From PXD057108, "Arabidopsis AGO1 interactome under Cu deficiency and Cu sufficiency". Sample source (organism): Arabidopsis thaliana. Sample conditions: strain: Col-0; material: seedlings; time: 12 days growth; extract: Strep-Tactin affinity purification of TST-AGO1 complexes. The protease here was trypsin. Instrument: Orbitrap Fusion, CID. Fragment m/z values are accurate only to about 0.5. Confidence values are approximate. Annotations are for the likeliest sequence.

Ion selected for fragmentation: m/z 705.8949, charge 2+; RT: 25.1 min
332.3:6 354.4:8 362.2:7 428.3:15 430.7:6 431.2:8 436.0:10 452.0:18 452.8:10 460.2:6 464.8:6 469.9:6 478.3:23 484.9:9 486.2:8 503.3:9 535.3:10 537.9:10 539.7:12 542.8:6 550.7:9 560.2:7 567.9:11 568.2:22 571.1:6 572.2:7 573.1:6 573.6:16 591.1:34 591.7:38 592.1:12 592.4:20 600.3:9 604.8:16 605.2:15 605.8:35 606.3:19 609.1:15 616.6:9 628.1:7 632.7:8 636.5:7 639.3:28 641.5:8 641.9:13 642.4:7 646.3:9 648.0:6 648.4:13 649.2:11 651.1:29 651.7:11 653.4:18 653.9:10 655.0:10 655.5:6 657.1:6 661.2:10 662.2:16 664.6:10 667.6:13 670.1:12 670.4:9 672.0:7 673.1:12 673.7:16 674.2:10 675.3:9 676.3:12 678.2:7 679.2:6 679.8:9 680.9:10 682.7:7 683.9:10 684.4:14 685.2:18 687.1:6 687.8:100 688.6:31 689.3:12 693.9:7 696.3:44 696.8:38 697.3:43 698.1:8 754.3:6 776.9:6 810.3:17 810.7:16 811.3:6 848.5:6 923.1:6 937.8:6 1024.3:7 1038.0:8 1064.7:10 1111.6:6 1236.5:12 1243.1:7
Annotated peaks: [(431.2, "y5+"), (460.2, "a5+"), (568.2, "y6+"), (605.8, "y13++"), (655.5, "y14++"), (696.3, "y7+"), (696.8, "prec-H2O++"), (810.3, "y9+"), (1111.6, "y12+"), (1236.5, "b14+")]
What it could be:
1. TVVSTLGGKHGAAGR	confident
Mods: none | Calculated mass: 1409.7739 Da | Precursor error: +0.9 ppm | Bonds covered: 8 of 14 | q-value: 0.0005 | Observed mass: 1409.775 Da